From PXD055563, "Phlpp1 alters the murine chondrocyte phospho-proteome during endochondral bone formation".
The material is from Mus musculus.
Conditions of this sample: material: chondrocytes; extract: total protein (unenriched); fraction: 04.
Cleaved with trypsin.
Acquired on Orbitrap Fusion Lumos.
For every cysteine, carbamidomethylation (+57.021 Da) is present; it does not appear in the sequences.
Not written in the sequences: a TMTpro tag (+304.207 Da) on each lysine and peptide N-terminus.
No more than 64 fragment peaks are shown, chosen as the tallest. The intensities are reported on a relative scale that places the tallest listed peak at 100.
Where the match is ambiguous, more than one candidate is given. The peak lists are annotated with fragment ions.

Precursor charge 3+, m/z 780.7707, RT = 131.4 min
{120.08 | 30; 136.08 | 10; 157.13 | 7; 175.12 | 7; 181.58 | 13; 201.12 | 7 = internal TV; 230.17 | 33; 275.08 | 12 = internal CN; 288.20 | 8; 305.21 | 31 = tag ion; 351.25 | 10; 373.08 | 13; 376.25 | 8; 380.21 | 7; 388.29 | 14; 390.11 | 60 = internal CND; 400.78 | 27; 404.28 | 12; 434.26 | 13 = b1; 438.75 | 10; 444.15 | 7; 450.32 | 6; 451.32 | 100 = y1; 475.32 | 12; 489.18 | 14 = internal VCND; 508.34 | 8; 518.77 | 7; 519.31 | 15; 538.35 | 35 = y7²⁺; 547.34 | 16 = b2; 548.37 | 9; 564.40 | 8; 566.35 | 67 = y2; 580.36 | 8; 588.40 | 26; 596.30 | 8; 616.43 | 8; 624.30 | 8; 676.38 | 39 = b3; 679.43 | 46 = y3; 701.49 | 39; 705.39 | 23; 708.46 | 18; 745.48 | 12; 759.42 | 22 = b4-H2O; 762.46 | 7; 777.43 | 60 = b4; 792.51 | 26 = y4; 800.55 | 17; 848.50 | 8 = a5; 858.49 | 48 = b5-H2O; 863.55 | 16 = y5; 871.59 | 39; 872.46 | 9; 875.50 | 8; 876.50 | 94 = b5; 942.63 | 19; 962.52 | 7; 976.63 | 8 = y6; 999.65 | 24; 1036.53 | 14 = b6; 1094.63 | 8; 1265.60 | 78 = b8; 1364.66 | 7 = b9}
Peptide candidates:
1) ELETVCNDVLALLDK (0.99)
Modifications: only the fixed ones
Chemical formula: C90[13C]14H176N20[15N]4O33S
Monoisotopic mass: 2339.2903 Da
Intensity explained: 59%
Bonds covered: 13 of 14
From protein: 14-3-3 protein eta (Ywhah, P68510)
Residues: 92-106
Organism: Mus musculus
Observed mass: 2339.290 Da